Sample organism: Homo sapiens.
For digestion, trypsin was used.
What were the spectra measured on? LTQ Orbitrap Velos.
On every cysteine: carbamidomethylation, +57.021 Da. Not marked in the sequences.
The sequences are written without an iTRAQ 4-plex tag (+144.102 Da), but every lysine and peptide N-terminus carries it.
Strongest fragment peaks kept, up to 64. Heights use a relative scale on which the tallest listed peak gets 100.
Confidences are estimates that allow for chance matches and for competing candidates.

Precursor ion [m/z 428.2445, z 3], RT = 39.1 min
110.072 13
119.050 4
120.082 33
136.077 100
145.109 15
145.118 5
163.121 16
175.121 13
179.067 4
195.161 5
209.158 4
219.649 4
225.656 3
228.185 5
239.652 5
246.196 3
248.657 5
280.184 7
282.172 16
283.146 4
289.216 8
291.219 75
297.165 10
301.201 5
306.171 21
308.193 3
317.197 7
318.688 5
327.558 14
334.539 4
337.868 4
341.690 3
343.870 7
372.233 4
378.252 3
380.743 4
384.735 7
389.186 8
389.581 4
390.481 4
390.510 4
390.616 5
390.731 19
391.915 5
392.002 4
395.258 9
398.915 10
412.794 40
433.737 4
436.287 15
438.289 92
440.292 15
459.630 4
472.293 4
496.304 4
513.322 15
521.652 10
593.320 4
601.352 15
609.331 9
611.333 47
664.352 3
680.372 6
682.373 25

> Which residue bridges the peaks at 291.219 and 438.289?
Delta = 147.070; match: phenylalanine (F) (residue mass 147.068).

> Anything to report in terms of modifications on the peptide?
No, there is none to report.

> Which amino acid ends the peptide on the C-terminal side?
K, lysine.

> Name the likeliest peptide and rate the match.
HLTDAYFK, good

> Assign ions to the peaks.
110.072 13 Imm-H
119.050 4 ?
120.082 33 Imm-F
136.077 100 Imm-Y
145.109 15 ?
145.118 5 ?
163.121 16 ?
175.121 13 ?
179.067 4 ?
195.161 5 ?
209.158 4 ?
219.649 4 y2++
225.656 3 ?
228.185 5 ?
239.652 5 b3-H2O++
246.196 3 ?
248.657 5 b3++
280.184 7 ?
282.172 16 b1
283.146 4 ?
289.216 8 ?
291.219 75 y1
297.165 10 b4-H2O++
301.201 5 ?
306.171 21 b4++
308.193 3 ?
317.197 7 ?
318.688 5 ?
327.558 14 ?
334.539 4 ?
337.868 4 ?
341.690 3 b5++
343.870 7 ?
372.233 4 ?
378.252 3 ?
380.743 4 ?
384.735 7 ?
389.186 8 ?
389.581 4 ?
390.481 4 ?
390.510 4 ?
390.616 5 ?
390.731 19 ?
391.915 5 ?
392.002 4 ?
395.258 9 b2
398.915 10 ?
412.794 40 ?
433.737 4 ?
436.287 15 ?
438.289 92 y2
440.292 15 ?
459.630 4 ?
472.293 4 ?
496.304 4 b3
513.322 15 ?
521.652 10 ?
593.320 4 b4-H2O
601.352 15 y3
609.331 9 ?
611.333 47 b4
664.352 3 ?
680.372 6 ?
682.373 25 b5

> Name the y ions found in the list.
y1, y2 and y3.